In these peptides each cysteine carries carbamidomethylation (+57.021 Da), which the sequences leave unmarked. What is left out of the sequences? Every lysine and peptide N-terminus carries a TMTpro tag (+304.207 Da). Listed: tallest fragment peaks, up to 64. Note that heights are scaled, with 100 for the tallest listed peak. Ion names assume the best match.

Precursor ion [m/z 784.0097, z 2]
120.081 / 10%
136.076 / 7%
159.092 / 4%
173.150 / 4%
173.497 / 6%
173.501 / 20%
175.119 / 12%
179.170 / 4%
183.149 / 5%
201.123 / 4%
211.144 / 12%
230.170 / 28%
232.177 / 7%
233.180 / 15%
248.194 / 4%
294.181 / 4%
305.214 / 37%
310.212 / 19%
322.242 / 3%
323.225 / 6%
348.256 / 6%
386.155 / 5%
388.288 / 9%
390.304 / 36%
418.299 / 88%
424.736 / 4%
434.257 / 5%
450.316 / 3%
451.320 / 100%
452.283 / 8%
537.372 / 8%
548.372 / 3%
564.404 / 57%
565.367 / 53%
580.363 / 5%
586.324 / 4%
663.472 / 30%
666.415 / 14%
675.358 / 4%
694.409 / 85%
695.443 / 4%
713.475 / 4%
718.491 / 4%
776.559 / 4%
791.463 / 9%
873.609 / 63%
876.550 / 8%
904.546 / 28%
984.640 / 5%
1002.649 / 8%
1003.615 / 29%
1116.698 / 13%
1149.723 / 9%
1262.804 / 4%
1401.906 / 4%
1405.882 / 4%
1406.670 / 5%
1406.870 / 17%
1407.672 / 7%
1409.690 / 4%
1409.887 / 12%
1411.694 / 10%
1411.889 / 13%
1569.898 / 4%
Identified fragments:
- y1, 451.320
- b1, 418.299
- b3, 694.409
- y5, 873.609
- y2, 564.404
- b2, 565.367
- whole tag, 305.214
- a1, 390.304
- y3, 663.472
- b6, 1003.615
- b5, 904.546
- internal PLV, 310.212
- a3, 666.415
- b7, 1116.698
- internal PL, 211.144
- imm F, 120.081
- y7, 1149.723
- b4, 791.463
- a5, 876.550
- a2, 537.372
- y6, 1002.649
- internal PL-CO, 183.149
- y6-H2O, 984.640
- y4, 776.559
Possible sequences:
  LFEPLVIK (prob. 0.99)
Modified residues: only the fixed ones | Elemental formula: C64[13C]14H129N11[15N]4O17 | Monoisotopic mass: 1566.0042 Da | Explained intensity: 72% | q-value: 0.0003 | Protein: Huntingtin (Htt, P51111) | Neutral mass: 1566.005 Da | Order not fixed by the main ion series: none

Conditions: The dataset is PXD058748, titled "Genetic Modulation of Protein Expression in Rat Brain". The biological source of the sample is Rattus norvegicus. The sample was digested using trypsin. Fragmentation was carried out by HCD, with Orbitrap Fusion as the instrument.